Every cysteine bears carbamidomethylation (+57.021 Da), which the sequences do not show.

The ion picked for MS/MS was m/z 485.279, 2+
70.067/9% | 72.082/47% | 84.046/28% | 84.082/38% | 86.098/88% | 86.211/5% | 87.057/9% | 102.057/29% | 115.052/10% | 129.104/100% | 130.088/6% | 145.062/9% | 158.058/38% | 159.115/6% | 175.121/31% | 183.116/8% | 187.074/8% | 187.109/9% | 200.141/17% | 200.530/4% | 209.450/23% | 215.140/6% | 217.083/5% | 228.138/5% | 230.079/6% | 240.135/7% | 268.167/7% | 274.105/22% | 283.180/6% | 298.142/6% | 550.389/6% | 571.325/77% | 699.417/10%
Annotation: no ion series assigned
Top hit: no peptide assigned
Precursor neutral mass: 968.543 Da

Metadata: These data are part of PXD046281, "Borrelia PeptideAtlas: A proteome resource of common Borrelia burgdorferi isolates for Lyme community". Organism: Borreliella burgdorferi.